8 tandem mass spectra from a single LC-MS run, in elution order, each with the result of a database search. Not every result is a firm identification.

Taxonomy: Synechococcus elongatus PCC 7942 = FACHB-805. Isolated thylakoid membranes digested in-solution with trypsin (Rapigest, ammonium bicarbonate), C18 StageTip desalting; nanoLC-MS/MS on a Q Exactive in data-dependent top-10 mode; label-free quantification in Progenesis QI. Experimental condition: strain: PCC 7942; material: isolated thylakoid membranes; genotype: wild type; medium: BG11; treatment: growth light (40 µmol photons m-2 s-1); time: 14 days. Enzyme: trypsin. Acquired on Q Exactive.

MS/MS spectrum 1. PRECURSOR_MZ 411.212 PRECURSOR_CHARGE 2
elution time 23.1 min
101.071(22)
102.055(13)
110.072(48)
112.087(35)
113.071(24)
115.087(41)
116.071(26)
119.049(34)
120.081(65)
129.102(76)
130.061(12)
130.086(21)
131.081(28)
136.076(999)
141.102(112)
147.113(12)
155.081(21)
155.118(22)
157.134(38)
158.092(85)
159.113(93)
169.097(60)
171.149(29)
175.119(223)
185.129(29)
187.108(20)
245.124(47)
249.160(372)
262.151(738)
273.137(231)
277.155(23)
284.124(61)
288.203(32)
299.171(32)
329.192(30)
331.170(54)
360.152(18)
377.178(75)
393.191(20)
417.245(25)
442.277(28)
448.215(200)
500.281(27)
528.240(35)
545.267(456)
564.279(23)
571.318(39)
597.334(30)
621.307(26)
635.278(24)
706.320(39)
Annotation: {"y1": 175.12, "y2": 262.15, "y3": 377.18, "y4": 448.22, "y5": 545.27, "y5^2": 273.14, "b2": 277.16, "y1-NH3": 158.09, "y2-NH3": 245.12, "y3-NH3": 360.15, "y5-NH3": 528.24, "a2": 249.16, "int(PA-CO)": 141.10, "int(PA)": 169.10, "int(PAD)": 284.12, "Imm-R-NH3": 112.09, "Imm-Y": 136.08}
Assignment: YLPADSR
Confidence: probable, 90%
Mods: none | Taxon: Synechococcus elongatus

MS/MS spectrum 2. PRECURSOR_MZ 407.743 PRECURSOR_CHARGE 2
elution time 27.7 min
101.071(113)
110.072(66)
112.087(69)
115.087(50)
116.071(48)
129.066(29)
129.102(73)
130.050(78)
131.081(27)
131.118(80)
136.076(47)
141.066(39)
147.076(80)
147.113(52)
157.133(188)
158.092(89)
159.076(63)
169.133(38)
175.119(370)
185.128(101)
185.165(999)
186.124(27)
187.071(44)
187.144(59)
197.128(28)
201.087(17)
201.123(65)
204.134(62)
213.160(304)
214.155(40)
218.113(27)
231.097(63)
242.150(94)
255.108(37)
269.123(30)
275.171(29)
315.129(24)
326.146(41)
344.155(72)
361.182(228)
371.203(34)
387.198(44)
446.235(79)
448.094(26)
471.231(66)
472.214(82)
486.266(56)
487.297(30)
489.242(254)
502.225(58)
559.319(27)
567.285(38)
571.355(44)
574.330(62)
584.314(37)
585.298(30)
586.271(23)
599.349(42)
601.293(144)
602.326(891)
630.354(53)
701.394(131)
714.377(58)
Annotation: {"y1": 175.12, "y3": 361.18, "y4": 489.24, "y5": 602.33, "y6": 701.39, "b2": 213.16, "y1-NH3": 158.09, "y3-NH3": 344.16, "y4-H2O": 471.23, "y4-NH3": 472.21, "y5-H2O": 584.31, "y5-NH3": 585.30, "a2": 185.17, "int(GE-CO)": 159.08, "int(GE)": 187.07, "int(LQ-CO)": 214.16, "int(LQ)": 242.15, "int(QGE)": 315.13, "Imm-Q": 101.07, "Imm-R-NH3": 112.09}
Assignment: LVLQGER
Confidence: probable, 90%
Mods: none | Taxon: Synechococcus elongatus

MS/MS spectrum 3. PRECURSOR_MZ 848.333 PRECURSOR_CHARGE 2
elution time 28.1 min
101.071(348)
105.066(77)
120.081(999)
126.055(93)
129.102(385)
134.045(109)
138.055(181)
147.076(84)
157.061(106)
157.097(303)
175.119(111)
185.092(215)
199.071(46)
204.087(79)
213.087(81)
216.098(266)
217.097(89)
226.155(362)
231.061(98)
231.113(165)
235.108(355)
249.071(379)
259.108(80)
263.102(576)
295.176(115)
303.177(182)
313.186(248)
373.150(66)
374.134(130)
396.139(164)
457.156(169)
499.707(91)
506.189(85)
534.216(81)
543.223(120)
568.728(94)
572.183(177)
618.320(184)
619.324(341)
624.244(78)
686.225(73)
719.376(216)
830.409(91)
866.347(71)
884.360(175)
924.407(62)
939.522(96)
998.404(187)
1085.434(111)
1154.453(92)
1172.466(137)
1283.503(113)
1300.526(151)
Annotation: {"y1": 134.05, "y2": 249.07, "y3": 396.14, "b2": 185.09, "b3": 313.19, "b8": 884.36, "b9": 998.40, "b9^2": 499.71, "b10": 1085.43, "b10^2": 543.22, "b11": 1172.47, "b12": 1300.53, "y2-H2O": 231.06, "y4-H2O": 506.19, "b3-H2O": 295.18, "b8-H2O": 866.35, "b10-H2O^2": 534.22, "b11-H2O": 1154.45, "b12-NH3": 1283.50, "a2": 157.10, "int(PD)": 213.09, "int(SQ)": 216.10, "int(PK)": 226.16, "int(FD-CO)": 235.11, "int(FD)": 263.10, "int(PDED)": 457.16, "int(PDEDD)": 572.18, "int(PDEDDN)": 686.23, "Imm-Q": 101.07, "Imm-F": 120.08}
Assignment: SPKPDEDDNSSQFDD
Confidence: secure, 98%
Mods: none

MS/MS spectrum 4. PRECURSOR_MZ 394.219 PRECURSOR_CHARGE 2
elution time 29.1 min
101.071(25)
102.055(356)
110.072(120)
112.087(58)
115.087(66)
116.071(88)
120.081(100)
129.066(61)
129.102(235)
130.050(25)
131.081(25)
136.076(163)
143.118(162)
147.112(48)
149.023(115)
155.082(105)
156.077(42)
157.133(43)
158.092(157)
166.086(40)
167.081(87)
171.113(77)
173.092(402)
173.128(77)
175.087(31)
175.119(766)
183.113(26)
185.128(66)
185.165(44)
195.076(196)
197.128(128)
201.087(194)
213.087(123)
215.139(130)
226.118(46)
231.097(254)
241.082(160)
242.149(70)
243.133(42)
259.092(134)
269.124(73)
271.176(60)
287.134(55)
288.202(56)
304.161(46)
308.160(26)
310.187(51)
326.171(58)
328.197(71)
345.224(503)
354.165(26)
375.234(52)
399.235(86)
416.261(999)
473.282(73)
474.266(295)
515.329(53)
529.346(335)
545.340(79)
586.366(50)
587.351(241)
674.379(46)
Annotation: {"y1": 175.12, "y2": 288.20, "y3": 345.22, "y4": 416.26, "y5": 529.35, "b2": 259.09, "y1-NH3": 158.09, "y2-NH3": 271.18, "y3-NH3": 328.20, "y4-NH3": 399.24, "b2-H2O": 241.08, "b3-H2O": 354.17, "a1": 102.06, "a2": 231.10, "int(AG-CO)": 101.07, "int(AG)": 129.07, "int(GI-CO)": 143.12, "int(IA-CO)": 157.13, "int(GI)": 171.11, "int(IA)": 185.13, "int(EI-CO)": 215.14, "int(IAG)": 242.15, "int(EI)": 243.13, "Imm-R-NH3": 112.09}
Assignment: EEIAGIR
Confidence: probable, 95%
Mods: none | Taxon: Synechococcus elongatus

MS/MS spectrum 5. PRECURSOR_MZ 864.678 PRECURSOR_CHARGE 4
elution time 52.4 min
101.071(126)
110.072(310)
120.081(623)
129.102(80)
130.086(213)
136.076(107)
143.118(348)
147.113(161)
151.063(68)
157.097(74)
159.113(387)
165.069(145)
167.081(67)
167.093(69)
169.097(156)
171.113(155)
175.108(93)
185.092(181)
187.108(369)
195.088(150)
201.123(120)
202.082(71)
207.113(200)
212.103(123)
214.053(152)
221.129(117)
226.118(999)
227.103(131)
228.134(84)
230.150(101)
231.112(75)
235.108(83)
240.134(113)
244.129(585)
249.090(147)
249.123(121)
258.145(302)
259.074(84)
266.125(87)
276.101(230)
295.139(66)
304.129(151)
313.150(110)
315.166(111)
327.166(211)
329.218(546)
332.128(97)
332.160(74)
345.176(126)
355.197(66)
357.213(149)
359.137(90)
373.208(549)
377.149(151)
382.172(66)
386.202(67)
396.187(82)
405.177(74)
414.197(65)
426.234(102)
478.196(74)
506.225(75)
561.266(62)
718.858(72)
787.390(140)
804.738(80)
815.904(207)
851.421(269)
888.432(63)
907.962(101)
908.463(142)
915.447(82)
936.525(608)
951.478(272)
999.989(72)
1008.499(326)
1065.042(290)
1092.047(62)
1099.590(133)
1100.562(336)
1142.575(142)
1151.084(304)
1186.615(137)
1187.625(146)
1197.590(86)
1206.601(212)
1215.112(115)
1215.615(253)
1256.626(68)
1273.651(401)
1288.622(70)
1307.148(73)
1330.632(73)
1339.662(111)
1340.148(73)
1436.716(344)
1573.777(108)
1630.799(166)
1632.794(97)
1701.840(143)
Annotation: {"y1": 147.11, "y3": 373.21, "y8": 936.53, "y9": 1099.59, "y10": 1186.62, "y11": 1273.65, "y12": 1436.72, "y12^2": 718.86, "y13": 1573.78, "y13^2": 787.39, "y14": 1630.80, "y14^2": 815.90, "y15": 1701.84, "y15^2": 851.42, "y16^2": 907.96, "y17^2": 951.48, "y18^2": 1008.50, "y19^2": 1065.04, "y20^2": 1100.56, "y21^2": 1151.08, "y22^2": 1215.11, "y23^2": 1288.62, "b2": 187.11, "b3": 244.13, "b4": 357.21, "y1-H2O": 129.10, "y1-NH3": 130.09, "y2-H2O": 258.15, "y3-H2O": 355.20, "y11-NH3": 1256.63, "y18-NH3^2": 999.99, "y21-NH3^2": 1142.58, "y22-NH3^2": 1206.60, "y24-NH3^2": 1330.63, "b2-H2O": 169.10, "b3-H2O": 226.12, "b5-H2O": 426.23, "a2": 159.11, "a4": 329.22, "int(GL-CO)": 143.12, "int(GH-CO)": 167.09, "int(GL)": 171.11, "int(GH)": 195.09, "int(LS)": 201.12, "int(NS)": 202.08, "int(SF-CO)": 207.11, "int(PN)": 212.10, "int(FT-CO)": 221.13, "int(PE)": 227.10, "int(LN)": 228.13, "int(FT-H2O)": 231.11, "int(SF)": 235.11, "int(TM(ox))": 249.09, "int(FT)": 249.12, "int(AGH)": 266.13, "int(M(ox)Q)": 276.10, "int(LNS)": 315.17, "int(SGLS)": 345.18, "int(TM(ox)Q-H2O)": 359.14, "int(TM(ox)Q)": 377.15, "int(ALNS)": 386.20, "int(TTM(ox)Q)": 478.20, "Imm-Q": 101.07, "Imm-H": 110.07, "Imm-F": 120.08, "Imm-Y": 136.08, "y16^2 iso1": 908.46, "y10 iso1": 1187.63, "y22^2 iso1": 1215.62}
Assignment: VSGLSSFTTM(ox)QTALNSLAGHYSSYPNRPVPEK
Confidence: secure, 99%
Mods: oxidation on M10

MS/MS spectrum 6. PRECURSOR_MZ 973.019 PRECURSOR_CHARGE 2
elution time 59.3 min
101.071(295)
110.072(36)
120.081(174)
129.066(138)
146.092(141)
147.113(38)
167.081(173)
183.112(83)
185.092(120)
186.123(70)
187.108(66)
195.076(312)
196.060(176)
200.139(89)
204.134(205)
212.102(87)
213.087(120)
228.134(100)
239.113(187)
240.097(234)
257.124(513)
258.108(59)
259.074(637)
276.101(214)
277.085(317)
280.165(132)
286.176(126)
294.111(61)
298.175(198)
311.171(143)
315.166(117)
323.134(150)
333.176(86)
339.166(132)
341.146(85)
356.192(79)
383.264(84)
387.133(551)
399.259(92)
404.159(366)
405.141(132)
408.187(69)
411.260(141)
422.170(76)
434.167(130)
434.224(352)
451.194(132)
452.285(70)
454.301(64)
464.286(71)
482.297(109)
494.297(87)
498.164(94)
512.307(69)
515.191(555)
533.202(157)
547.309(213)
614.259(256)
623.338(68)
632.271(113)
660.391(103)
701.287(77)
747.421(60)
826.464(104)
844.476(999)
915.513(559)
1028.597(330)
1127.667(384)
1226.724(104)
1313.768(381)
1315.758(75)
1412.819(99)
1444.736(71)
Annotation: {"y1": 147.11, "y2": 204.13, "y3": 333.18, "y4": 434.22, "y5": 547.31, "y6": 660.39, "y7": 747.42, "y8": 844.48, "y9": 915.51, "y10": 1028.60, "y11": 1127.67, "y12": 1226.72, "y13": 1313.77, "b2": 277.09, "b3": 405.14, "b4": 533.20, "b5": 632.27, "y2-H2O": 186.12, "y2-NH3": 187.11, "y3-H2O": 315.17, "y8-H2O": 826.46, "b2-CH4SO": 213.09, "b2-H2O": 259.07, "b3-CH4SO": 341.15, "b3-H2O": 387.13, "b4-H2O": 515.19, "b5-H2O": 614.26, "b6-H2O": 701.29, "int(PS-H2O)": 167.08, "int(PS)": 185.09, "int(QV-CO)": 200.14, "int(QV)": 228.13, "int(QQ)": 257.12, "int(M(ox)Q)": 276.10, "int(PSL-H2O)": 280.17, "int(VSV)": 286.18, "int(PSL)": 298.18, "int(QQV)": 356.19, "int(VVIA)": 383.26, "int(SVVI)": 399.26, "int(M(ox)QQ)": 404.16, "int(PSLL)": 411.26, "int(PSLLT)": 512.31, "Imm-Q": 101.07}
Assignment: EM(ox)QQVSVVIAPSLLTEGK
Confidence: secure, 99%
Mods: oxidation on M2 | Taxon: Synechococcus elongatus

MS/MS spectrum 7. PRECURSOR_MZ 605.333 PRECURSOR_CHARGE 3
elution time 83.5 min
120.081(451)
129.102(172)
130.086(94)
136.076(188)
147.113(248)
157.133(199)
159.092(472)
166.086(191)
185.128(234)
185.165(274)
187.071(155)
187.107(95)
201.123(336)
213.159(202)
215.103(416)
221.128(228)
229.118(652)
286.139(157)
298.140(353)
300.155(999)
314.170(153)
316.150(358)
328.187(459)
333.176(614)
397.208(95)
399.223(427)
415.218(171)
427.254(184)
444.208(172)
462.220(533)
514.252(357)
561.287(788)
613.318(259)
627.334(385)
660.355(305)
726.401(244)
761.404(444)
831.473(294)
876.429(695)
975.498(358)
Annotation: nothing assigned
Assignment: none found

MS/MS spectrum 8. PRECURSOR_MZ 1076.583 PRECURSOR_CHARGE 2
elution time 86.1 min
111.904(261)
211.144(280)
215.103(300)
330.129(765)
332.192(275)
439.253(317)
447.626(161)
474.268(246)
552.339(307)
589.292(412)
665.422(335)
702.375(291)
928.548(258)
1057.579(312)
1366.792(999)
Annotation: {"y3": 332.19, "y5": 474.27, "y6": 589.29, "y7": 702.38, "y9": 928.55, "y10": 1057.58, "y13": 1366.79, "b2": 215.10, "b3": 330.13, "int(PL)": 211.14, "int(PLVE)": 439.25, "int(PLVEL)": 552.34, "int(PLVELI)": 665.42}
Assignment: VDDLGTGQPLVELILDAAGQK
Confidence: uncertain, 45%
Other contenders: VDDLGTGQPLVELIIDAAGQK - uncertain, 45%
Leucine and isoleucine cannot be told apart here.